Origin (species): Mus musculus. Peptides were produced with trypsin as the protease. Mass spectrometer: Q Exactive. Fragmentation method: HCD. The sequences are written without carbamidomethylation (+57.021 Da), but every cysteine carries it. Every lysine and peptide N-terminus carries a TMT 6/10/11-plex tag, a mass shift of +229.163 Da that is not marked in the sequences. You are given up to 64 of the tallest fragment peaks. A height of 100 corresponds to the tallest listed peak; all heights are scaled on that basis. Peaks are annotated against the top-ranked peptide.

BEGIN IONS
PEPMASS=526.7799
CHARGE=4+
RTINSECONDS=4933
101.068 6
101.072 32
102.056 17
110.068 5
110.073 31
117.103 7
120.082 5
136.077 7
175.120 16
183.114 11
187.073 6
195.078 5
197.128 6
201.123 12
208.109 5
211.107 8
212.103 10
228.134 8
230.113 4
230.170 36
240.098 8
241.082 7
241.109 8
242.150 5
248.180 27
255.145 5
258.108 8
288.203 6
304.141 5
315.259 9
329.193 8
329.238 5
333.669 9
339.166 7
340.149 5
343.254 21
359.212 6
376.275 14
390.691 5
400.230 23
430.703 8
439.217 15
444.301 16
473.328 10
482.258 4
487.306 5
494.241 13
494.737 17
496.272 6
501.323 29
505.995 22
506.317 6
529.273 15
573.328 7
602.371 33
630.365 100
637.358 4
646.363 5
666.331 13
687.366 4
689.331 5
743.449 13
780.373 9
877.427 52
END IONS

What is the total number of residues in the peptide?
17 residues in total.

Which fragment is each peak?
175.120: y1+
329.193: y3+
400.230: y4+
529.273: y5+
666.331: y6+
333.669: y6++
780.373: y7+
390.691: y7++
877.427: y8+
439.217: y8++
343.254: b1+
444.301: b2+
501.323: b3+
630.365: b4+
743.449: b5+
255.145: y2-NH3+
430.703: y8-NH3++
494.241: y9-H2O++
494.737: y9-NH3++
315.259: a1+
473.328: a3+
602.371: a4+
187.073: int(GE)
212.103: int(PN)
228.134: int(VQ)
230.113: int(QE-CO)
240.098: int(QE-H2O)
242.150: int(LQ)
258.108: int(QE)
101.072: imm Q
102.056: imm E
110.073: imm H
230.170: intact tag

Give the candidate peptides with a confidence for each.
LTGELQEVQPNHEAGPR (99%)

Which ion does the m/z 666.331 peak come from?
The peak at m/z 666.331 is the ion y6+, which here means the last 6 residues (HEAGPR), charge 1+.

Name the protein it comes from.
Golgi integral membrane protein 4 (Golim4, Q8BXA1), residues 248 to 264.